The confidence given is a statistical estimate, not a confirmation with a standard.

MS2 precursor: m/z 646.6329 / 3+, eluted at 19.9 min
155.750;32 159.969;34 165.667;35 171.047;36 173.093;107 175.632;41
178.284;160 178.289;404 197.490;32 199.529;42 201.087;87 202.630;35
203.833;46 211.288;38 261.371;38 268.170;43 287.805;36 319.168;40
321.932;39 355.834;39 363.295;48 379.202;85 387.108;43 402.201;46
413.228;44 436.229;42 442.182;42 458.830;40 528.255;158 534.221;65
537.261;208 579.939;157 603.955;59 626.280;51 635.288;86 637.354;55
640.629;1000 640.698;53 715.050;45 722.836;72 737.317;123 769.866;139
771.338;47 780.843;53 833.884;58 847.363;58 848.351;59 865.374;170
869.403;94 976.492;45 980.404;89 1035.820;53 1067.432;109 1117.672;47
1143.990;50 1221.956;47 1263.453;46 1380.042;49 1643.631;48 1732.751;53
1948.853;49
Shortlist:
1) EAAEKDKVSN(deam)QQDDMTK (near certain, 99%)
PTMs: deamidation on N10
Elemental formula: C77H128N22O34S
Monoisotopic mass: 1936.8684 Da
Precursor error: +4.4 ppm
Share of listed intensity explained: 54%
Cleavages seen: 8 of 16
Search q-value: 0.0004
Protein match: Translation initiation factor IF-2 (infB, P0A706)
Position in protein: 151-167
Taxon: Escherichia coli
Neutral mass: 1936.877 Da
Residues whose order the peaks leave open: E1-A2, E4-V8, Q12-D13, M15-K17
Marked peaks: 379.20 -> y3, 737.32 -> y6, 865.37 -> y7, 980.40 -> y8, 1067.43 -> y9, 534.22 -> y9²⁺, 833.88 -> y14²⁺, 869.40 -> y15²⁺, 579.94 -> y15³⁺, 201.09 -> b2, 436.23 -> b8²⁺, 537.26 -> b10²⁺, 722.84 -> b13²⁺, 847.36 -> y7-H2O, 848.35 -> y7-NH3, 626.28 -> b6-H2O, 528.26 -> b10-H2O²⁺, 771.34 -> b14-H2O²⁺, 173.09 -> a2, 640.63 -> parent-H2O³⁺

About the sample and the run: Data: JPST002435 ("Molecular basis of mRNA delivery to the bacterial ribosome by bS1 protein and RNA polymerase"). The sample under study is from Escherichia coli. Recorded for this sample: fraction: peptide SEC fraction 10. Proteolysis was carried out with trypsin. The measurements used Orbitrap Fusion Lumos as the mass spectrometer and HCD for fragmentation.